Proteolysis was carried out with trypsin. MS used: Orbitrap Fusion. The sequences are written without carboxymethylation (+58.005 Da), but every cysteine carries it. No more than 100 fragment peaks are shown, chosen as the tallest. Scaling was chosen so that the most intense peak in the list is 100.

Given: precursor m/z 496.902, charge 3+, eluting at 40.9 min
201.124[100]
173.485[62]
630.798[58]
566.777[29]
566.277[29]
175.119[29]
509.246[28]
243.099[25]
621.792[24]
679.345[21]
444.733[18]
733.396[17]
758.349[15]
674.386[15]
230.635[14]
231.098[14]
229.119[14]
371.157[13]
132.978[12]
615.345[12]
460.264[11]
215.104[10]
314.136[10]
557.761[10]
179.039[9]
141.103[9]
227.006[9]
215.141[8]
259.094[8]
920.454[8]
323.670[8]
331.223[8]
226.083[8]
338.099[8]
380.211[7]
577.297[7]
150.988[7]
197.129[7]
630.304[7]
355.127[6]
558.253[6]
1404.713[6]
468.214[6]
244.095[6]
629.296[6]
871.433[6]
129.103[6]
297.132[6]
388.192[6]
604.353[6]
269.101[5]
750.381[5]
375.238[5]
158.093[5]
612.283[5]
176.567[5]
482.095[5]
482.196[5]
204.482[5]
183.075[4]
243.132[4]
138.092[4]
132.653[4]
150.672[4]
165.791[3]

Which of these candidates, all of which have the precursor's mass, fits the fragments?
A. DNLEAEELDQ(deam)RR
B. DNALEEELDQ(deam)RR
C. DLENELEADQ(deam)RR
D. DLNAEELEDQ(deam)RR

Pick C, DLENELEADQ(deam)RR. b and y ions matched in the spectrum: 6 for A, 5 for B, 11 for C and 6 for D.

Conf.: firm, 99%
Peak annotations: 201.124: a2+ | 630.798: y10++ | 566.777: y9++ isotope | 566.277: y9++ | 175.119: y1+ | 509.246: y8++ | 621.792: y10-H2O++ | 444.733: y7++ | 758.349: y6-NH3+ | 230.635: y3++ | 229.119: b2+ | 460.264: y3+ | 557.761: y9-NH3++ | 323.670: y5++ | 331.223: y2+ | 226.083: EN-H2O internal | 244.095: EN internal | 629.296: y5-NH3+ | 871.433: y7-NH3+ | 388.192: y6++ | 158.093: y1-NH3+